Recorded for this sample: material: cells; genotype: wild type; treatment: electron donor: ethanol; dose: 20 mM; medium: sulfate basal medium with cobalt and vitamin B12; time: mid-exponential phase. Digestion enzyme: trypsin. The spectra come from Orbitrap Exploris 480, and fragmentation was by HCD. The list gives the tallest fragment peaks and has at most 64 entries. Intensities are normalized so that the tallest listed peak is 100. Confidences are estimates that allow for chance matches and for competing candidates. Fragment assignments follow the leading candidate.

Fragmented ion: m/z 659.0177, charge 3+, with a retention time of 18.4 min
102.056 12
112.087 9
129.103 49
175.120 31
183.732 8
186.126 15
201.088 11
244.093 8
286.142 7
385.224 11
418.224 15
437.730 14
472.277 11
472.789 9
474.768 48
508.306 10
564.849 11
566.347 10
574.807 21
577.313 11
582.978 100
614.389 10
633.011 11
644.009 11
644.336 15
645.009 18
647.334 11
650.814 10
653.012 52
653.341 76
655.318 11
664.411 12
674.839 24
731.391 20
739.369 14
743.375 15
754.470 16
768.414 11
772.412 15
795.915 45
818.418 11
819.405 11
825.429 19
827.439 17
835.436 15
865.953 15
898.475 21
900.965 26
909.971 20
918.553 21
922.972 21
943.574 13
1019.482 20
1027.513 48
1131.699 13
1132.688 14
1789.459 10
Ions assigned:
175.120 y1
835.436 y8
418.224 y8 2+
474.768 y9 2+
574.807 y11 2+
674.839 y13 2+
739.369 y14 2+
795.915 y15 2+
582.978 y16 3+
385.224 b3
827.439 b7
898.475 b8
1027.513 b9
900.965 b17 2+
731.391 y7-NH3
818.418 y8-NH3
922.972 y17-NH3 2+
653.012 precursor-H2O 3+
653.341 precursor-NH3 3+
201.088 internal-EA
102.056 imm(E)
112.087 imm(R-NH3)
Candidates, best first:
1. IDRLEAEAELSGTTASRR (prob. 90%)
Modifications: none; Calculated mass: 1974.0130 Da; Precursor error: +9.2 ppm; Intensity explained: 57%; Bonds covered: 9 of 17; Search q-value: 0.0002